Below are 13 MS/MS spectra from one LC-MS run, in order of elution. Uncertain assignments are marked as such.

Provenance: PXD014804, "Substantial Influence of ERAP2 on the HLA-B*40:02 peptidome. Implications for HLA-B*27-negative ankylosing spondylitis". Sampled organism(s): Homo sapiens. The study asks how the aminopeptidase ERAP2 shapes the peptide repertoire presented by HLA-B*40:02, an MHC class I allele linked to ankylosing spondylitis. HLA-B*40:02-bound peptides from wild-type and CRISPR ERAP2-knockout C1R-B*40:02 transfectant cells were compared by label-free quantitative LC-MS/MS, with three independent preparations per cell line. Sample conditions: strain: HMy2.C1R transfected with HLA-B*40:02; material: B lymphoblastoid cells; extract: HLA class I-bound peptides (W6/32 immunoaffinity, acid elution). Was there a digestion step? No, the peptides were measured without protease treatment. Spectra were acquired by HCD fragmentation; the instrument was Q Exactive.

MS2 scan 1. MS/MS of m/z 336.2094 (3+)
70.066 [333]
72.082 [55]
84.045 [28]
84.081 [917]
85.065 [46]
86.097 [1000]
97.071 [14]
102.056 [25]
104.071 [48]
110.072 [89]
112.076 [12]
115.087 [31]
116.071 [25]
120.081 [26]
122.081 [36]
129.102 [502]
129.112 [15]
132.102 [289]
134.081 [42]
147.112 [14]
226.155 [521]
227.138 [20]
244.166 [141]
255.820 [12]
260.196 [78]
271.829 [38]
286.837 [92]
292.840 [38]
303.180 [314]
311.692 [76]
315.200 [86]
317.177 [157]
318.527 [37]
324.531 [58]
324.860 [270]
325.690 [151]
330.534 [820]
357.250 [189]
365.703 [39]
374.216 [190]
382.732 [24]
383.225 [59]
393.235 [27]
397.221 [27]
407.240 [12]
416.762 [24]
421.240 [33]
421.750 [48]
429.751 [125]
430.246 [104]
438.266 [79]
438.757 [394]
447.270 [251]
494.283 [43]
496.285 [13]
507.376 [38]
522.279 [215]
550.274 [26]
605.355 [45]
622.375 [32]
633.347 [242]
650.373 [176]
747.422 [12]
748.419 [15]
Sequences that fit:
#1 KERVHPKL	strong
Monoisotopic mass: 1005.6083 Da
Explained intensity: 65%
Source protein: DNA replication licensing factor MCM2 (MCM2, P49736)
Organism: Homo sapiens
Interpreted peaks:
mz,ion
132.102,y1 +L
260.196,y2 +K
357.250,y3 +P
650.373,b5
325.690,b5++
747.422,b6 +P
374.216,b6++
438.266,b7++ +K
397.221,b3-NH3
496.285,b4-NH3
633.347,b5-NH3
317.177,b5-NH3++
365.703,b6-NH3++
429.751,b7-NH3++
622.375,a5
330.534,p-NH3+++
226.155,PK internal
393.235,RVH internal
522.279,ERVH internal
70.066,imm P
72.082,imm V
84.045,imm E-H2O
84.081,imm K-NH3
86.097,imm L/I
102.056,imm E
110.072,imm H
129.112,imm R

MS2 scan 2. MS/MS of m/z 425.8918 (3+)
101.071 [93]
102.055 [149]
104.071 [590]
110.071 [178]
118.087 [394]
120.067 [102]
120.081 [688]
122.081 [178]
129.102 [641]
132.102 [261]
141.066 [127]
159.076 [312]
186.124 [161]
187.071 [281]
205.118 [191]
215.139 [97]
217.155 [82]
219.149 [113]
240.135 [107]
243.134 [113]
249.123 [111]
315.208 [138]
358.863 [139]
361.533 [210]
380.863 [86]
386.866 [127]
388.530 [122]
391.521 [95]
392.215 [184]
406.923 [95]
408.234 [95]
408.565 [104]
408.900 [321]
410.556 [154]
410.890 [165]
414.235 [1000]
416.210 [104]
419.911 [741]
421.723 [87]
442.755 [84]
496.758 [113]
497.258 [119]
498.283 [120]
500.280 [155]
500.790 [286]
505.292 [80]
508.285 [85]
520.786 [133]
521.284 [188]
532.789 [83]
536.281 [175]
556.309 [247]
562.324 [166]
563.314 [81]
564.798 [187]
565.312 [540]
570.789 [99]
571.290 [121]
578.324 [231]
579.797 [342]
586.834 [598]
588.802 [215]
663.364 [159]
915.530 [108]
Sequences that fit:
#1 FEKRHKNMSV	strong
Monoisotopic mass: 1274.6554 Da
Explained intensity: 20%
Source protein: Small ribosomal subunit protein uS17 (RPS11, P62280)
Organism: Homo sapiens
Interpreted peaks:
mz,ion
118.087,y1 +V
205.118,y2 +S
500.280,y8++
564.798,y9++ +E
536.281,b8++
579.797,b9++ +S
570.789,b9-H2O++
571.290,b9-NH3++
249.123,a2
102.055,imm E
110.071,imm H
120.081,imm F

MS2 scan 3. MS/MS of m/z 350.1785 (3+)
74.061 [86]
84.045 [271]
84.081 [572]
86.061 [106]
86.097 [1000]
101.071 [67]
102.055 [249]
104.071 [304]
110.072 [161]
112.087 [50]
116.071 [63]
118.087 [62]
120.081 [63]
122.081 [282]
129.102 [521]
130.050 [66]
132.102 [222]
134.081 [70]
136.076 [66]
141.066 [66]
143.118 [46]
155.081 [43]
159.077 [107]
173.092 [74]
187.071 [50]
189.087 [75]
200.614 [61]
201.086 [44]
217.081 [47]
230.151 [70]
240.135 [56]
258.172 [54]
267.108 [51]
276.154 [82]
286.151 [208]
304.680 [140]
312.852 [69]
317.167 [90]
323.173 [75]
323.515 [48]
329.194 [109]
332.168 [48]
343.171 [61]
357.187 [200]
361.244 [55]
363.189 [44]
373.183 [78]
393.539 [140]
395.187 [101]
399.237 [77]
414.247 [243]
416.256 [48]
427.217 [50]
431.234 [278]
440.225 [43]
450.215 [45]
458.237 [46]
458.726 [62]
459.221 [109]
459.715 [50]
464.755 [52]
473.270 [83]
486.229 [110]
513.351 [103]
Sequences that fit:
#1 REAEM(ox)RQL	very strong
Monoisotopic mass: 1047.5131 Da
Explained intensity: 37%
Source protein: Pericentrin (PCNT, O95613)
Organism: Homo sapiens
Interpreted peaks:
mz,ion
132.102,y1 +L
416.256,y3 +RQ
286.151,b2 +RE
357.187,b3 +A
486.229,b4 +E
395.187,b6++ +M(ox)R
459.221,b7++ +Q
399.237,y3-NH3
373.183,y6-H2O++
450.215,b7-H2O++
329.194,a3
458.237,a4
84.045,imm E-H2O
86.097,imm L/I
101.071,imm Q
102.055,imm E
112.087,imm R-NH3

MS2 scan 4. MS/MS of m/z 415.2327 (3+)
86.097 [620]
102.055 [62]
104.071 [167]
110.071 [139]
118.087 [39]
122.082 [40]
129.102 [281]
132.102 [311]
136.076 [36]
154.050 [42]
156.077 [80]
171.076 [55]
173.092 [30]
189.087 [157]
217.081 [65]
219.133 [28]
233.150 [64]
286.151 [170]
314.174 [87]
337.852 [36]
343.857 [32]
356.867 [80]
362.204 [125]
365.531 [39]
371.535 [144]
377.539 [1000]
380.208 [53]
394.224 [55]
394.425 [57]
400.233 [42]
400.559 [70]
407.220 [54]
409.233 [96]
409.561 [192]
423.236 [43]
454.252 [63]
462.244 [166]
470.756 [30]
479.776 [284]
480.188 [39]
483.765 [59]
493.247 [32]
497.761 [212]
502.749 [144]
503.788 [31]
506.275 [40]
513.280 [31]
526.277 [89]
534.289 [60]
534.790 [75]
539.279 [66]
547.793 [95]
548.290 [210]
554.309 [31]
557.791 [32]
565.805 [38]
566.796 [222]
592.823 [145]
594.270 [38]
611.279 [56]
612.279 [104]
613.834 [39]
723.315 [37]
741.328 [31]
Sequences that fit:
#1 REARARAEATL	very strong
Monoisotopic mass: 1242.6793 Da
Explained intensity: 38%
Source protein: Eukaryotic translation initiation factor 5B (EIF5B, O60841)
Organism: Homo sapiens
Interpreted peaks:
mz,ion
132.102,y1 +L
233.150,y2 +T
479.776,y9++
286.151,b2 +RE
470.756,b8++
506.275,b9++ +A
362.204,b6-NH3++
462.244,b8-NH3++
497.761,b9-NH3++
547.793,b10-H2O++
548.290,b10-NH3++
409.233,p-H2O+++
409.561,p-NH3+++
86.097,imm L/I
102.055,imm E

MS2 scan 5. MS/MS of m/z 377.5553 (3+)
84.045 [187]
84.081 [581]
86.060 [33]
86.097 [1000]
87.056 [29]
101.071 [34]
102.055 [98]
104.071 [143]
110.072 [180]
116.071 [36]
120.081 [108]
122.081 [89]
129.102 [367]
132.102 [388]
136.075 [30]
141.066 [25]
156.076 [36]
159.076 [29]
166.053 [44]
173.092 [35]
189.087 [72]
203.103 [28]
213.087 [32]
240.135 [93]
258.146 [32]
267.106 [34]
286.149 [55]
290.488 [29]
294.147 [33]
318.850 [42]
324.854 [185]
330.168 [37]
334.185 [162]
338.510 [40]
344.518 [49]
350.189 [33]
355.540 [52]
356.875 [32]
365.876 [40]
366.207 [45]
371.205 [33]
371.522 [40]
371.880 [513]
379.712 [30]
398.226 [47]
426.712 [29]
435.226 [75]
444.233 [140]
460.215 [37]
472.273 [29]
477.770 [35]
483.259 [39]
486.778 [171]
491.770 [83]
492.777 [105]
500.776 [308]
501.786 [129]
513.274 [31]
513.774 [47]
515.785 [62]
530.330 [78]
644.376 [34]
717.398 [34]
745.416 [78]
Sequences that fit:
#1 KEKTNERLL	very strong
Monoisotopic mass: 1129.6455 Da
Explained intensity: 51%
Source protein: Mediator of RNA polymerase II transcription subunit 11 (MED11, Q9P086)
Organism: Homo sapiens
Interpreted peaks:
mz,ion
132.102,y1 +L
530.330,y4 +ERL
644.376,y5 +N
745.416,y6 +T
501.786,y8++ +EK
258.146,b2 +KE
492.777,y8-H2O++
240.135,b2-H2O
435.226,b7-NH3++
491.770,b8-NH3++
371.880,p-NH3+++
84.045,imm E-H2O
84.081,imm K-NH3
86.097,imm L/I
87.056,imm N
102.055,imm E

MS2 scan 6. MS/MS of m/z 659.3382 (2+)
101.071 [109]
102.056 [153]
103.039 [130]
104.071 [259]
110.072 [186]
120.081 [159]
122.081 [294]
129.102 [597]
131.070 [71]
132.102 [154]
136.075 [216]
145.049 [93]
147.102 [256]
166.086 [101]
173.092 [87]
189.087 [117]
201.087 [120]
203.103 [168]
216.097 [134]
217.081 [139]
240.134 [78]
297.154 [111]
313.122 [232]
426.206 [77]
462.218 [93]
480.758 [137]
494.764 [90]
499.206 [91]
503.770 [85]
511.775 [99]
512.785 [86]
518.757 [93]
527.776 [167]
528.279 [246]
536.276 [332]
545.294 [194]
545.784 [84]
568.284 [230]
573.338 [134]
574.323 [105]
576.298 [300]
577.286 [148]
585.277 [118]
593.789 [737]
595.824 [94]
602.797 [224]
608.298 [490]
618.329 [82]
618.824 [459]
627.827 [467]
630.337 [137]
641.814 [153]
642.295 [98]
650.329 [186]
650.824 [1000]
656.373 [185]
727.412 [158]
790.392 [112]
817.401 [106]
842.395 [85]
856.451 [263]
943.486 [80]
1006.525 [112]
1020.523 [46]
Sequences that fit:
#1 RELEKAESQDL	very strong
Monoisotopic mass: 1316.6572 Da
Explained intensity: 32%
Source protein: Phosphoinositide 3-kinase regulatory subunit 6 (PIK3R6, Q5UE93)
Organism: Homo sapiens
Interpreted peaks:
mz,ion
132.102,y1 +L
462.218,y4 +SQD
790.392,y7 +KAE
528.279,b4
656.373,b5 +K
727.412,b6 +A
856.451,b7 +E
943.486,b8 +S
536.276,b9++ +Q
593.789,b10++ +D
585.277,b10-NH3++
650.329,p-H2O++
650.824,p-NH3++
101.071,imm Q
102.056,imm E

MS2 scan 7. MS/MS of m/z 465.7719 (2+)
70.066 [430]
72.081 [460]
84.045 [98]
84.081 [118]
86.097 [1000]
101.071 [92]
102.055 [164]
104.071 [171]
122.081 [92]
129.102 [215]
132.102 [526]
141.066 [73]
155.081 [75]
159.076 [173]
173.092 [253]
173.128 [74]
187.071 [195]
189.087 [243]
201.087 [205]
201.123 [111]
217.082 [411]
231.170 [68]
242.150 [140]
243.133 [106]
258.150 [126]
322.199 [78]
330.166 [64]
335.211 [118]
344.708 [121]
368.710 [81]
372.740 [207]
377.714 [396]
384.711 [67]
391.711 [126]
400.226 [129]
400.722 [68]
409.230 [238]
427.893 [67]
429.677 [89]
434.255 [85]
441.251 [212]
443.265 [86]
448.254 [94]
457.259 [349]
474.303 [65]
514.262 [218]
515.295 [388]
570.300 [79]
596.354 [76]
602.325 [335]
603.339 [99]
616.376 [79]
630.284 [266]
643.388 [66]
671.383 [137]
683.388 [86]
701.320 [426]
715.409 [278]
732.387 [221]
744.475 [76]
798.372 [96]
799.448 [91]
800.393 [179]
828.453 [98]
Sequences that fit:
#1 GEKRSLQL	strong
Monoisotopic mass: 929.5294 Da
Explained intensity: 33%
Interpreted peaks:
mz,ion
132.102,y1 +L
616.376,y5
744.475,y6 +K
372.740,y6++
187.071,b2 +GE
671.383,b6
799.448,b7 +Q
400.226,b7++
242.150,y2-H2O
243.133,y2-NH3
391.711,b7-NH3++
159.076,a2
643.388,a6
457.259,p-NH3++
84.045,imm E-H2O
84.081,imm K-NH3
86.097,imm L/I
101.071,imm Q
102.055,imm E

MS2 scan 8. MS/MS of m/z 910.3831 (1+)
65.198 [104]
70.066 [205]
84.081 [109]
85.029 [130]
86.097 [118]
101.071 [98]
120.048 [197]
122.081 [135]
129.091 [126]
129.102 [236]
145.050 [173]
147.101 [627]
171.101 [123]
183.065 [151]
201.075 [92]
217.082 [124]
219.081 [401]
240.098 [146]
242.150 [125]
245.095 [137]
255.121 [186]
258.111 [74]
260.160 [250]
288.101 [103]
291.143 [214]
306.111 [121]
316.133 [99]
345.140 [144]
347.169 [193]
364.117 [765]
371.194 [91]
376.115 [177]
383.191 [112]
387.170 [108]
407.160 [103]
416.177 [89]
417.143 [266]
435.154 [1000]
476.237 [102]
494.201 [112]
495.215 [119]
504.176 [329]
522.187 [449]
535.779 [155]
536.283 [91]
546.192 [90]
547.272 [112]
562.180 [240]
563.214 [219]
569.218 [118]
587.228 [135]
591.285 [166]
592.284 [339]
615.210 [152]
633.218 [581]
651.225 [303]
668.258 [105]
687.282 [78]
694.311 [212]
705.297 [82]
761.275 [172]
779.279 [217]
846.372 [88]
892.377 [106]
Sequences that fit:
#1 SEM(ox)ASEQL	very strong
Monoisotopic mass: 909.3750 Da
Explained intensity: 50%
Source protein: mRNA export factor GLE1 (GLE1, Q53GS7)
Organism: Homo sapiens
Interpreted peaks:
mz,ion
260.160,y2 +QL
476.237,y4 +SE
547.272,y5 +A
694.311,y6 +M(ox)
217.082,b2 +SE
364.117,b3 +M(ox)
435.154,b4 +A
522.187,b5 +S
651.225,b6 +E
242.150,y2-H2O
371.194,y3-H2O
417.143,b4-H2O
504.176,b5-H2O
587.228,b6-CH4SO
633.218,b6-H2O
761.275,b7-H2O
407.160,a4
892.377,p-H2O
219.081,M(ox)A internal
288.101,M(ox)AS-H2O internal
306.111,M(ox)AS internal
345.140,SEQ internal
416.177,ASEQ internal
86.097,imm L/I
101.071,imm Q

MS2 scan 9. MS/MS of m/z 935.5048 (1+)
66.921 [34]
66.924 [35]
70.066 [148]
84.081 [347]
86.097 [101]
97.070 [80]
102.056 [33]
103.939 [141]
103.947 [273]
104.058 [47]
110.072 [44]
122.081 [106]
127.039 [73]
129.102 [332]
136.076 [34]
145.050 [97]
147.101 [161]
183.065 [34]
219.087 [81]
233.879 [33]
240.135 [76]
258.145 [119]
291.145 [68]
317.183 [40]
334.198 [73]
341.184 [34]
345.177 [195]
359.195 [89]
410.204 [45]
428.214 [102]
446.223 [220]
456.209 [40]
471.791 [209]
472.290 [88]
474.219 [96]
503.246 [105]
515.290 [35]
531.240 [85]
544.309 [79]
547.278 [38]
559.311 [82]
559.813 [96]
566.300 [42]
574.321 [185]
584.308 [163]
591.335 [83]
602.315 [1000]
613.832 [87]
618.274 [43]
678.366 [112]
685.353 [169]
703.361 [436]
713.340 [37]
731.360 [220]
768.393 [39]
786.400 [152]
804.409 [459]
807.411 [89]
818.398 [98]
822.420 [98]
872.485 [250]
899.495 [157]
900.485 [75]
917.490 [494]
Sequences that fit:
#1 KESTGVTTL	very strong
Monoisotopic mass: 934.4971 Da
Explained intensity: 55%
Source protein: Solute carrier family 53 member 1 (XPR1, Q9UBH6)
Organism: Homo sapiens
Interpreted peaks:
mz,ion
334.198,y3 +TTL
591.335,y6 +TGV
678.366,y7 +S
807.411,y8 +E
258.145,b2 +KE
345.177,b3 +S
446.223,b4 +T
503.246,b5 +G
602.315,b6 +V
703.361,b7 +T
804.409,b8 +T
428.214,b4-H2O
584.308,b6-H2O
685.353,b7-H2O
786.400,b8-H2O
317.183,a3
574.321,a6
917.490,p-H2O
359.195,TGVT internal
84.081,imm K-NH3
86.097,imm L/I
102.056,imm E

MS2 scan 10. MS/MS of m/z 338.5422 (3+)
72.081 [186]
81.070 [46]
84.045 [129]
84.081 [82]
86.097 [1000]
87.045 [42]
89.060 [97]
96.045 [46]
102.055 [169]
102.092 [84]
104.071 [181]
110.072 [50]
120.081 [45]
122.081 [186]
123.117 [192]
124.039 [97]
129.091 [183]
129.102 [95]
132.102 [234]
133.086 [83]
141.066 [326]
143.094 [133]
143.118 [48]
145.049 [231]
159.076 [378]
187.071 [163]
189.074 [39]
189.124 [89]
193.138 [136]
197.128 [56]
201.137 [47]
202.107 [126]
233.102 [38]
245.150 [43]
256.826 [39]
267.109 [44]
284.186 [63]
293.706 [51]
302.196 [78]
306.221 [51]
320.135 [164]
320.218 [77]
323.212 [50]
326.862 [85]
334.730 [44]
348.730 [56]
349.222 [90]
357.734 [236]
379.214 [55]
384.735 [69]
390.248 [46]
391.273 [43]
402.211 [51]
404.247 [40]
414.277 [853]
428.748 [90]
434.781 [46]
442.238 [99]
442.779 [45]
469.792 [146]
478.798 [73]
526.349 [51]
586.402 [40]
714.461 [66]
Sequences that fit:
#1 GELQRKIGL	very strong
Monoisotopic mass: 1012.6029 Da
Explained intensity: 49%
Source protein: C2 domain-containing protein 5 (C2CD5, Q86YS7)
Organism: Homo sapiens
Interpreted peaks:
mz,ion
132.102,y1 +L
189.124,y2 +G
586.402,y5 +RKI
293.706,y5++
714.461,y6 +Q
357.734,y6++
414.277,y7++ +L
478.798,y8++ +E
187.071,b2 +GE
349.222,y6-NH3++
469.792,y8-H2O++
404.247,b7-H2O++
159.076,a2
526.349,LQRK internal
84.045,imm E-H2O
84.081,imm K-NH3
86.097,imm L/I
102.055,imm E

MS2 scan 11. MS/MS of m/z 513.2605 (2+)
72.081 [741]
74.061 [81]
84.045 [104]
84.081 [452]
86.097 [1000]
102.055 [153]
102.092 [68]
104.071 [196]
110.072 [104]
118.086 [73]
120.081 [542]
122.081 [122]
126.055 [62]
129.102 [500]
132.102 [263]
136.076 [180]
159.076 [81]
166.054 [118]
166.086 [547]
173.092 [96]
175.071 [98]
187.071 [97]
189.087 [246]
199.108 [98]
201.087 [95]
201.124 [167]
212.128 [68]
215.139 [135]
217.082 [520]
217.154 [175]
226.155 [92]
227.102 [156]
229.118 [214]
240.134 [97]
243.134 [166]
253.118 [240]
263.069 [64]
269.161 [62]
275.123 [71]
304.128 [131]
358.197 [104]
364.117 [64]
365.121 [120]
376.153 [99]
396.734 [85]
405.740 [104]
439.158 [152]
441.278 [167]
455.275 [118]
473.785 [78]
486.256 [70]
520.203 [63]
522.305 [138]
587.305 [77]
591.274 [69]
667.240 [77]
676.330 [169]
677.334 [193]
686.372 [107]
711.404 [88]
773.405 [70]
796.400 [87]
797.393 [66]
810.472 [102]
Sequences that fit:
#1 KELESVSSF	very strong
Monoisotopic mass: 1024.5077 Da
Explained intensity: 38%
Source protein: Phosphatidylinositol-3,5-bisphosphate 3-phosphatase MTMR3 (MTMR3, Q13615)
Organism: Homo sapiens
Interpreted peaks:
mz,ion
166.086,y1 +F
253.118,y2 +S
587.305,b5
686.372,b6 +V
773.405,b7 +S
240.134,b2-H2O
72.081,imm V
84.045,imm E-H2O
84.081,imm K-NH3
86.097,imm L/I
102.055,imm E
120.081,imm F

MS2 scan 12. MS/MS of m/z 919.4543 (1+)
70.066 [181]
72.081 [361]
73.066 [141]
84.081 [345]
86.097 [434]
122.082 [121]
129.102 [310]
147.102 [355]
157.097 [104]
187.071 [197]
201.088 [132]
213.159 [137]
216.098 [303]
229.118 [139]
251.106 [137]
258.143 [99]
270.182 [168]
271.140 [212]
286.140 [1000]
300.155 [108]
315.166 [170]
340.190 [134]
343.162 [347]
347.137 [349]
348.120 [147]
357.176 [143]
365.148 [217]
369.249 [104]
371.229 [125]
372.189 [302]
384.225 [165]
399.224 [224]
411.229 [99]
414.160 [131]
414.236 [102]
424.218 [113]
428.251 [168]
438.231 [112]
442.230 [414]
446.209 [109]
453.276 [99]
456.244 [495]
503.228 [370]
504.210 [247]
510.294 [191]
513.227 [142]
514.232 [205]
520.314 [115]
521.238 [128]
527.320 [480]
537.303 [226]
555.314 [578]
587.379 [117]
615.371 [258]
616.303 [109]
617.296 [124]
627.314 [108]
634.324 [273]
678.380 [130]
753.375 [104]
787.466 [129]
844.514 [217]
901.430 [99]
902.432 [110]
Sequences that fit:
#1 GEVIGVNTM	very strong
Monoisotopic mass: 918.4481 Da
Explained intensity: 64%
Source protein: Serine protease HTRA2, mitochondrial (HTRA2, O43464)
Organism: Homo sapiens
Interpreted peaks:
mz,ion
251.106,y2 +TM
365.148,y3 +N
521.238,y5 +GV
634.324,y6 +I
187.071,b2 +GE
286.140,b3 +V
399.224,b4 +I
456.244,b5 +G
555.314,b6 +V
347.137,y3-H2O
446.209,y4-H2O
503.228,y5-H2O
504.210,y5-NH3
617.296,y6-NH3
438.231,b5-H2O
537.303,b6-H2O
753.375,b8-NH3
258.143,a3
371.229,a4
428.251,a5
527.320,a6
902.432,p-NH3
129.102,GV-CO internal
157.097,GV internal
213.159,VI internal
216.098,NT internal
229.118,EV internal
270.182,VIG internal
271.140,GVN internal
315.166,VNT internal
369.249,VIGV internal
372.189,GVNT internal
384.225,IGVN internal
72.081,imm V
86.097,imm L/I

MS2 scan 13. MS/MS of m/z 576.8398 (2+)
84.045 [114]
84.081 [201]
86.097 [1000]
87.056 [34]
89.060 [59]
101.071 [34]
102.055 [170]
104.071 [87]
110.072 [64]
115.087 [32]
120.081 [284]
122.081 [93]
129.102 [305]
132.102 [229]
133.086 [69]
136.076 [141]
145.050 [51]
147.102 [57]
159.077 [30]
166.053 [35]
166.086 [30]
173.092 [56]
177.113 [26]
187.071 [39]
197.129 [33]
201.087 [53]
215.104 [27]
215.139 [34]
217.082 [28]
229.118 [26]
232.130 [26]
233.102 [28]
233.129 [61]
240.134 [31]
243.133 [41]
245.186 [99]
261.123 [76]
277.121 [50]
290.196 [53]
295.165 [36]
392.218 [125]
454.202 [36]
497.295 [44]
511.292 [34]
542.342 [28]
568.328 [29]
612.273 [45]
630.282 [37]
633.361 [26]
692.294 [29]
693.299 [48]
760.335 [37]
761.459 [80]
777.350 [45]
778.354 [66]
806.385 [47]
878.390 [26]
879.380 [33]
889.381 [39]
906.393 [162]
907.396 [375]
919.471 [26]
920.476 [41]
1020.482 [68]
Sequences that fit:
#1 KEYKLVPYL	moderate
Interpreted peaks:
mz,ion
132.102,y1 +L
295.165,y2 +Y
392.218,y3 +P
761.459,b6
511.292,b8++ +PY
240.134,b2-H2O
568.328,p-NH3++
84.045,imm E-H2O
84.081,imm K-NH3
86.097,imm L/I
102.055,imm E
136.076,imm Y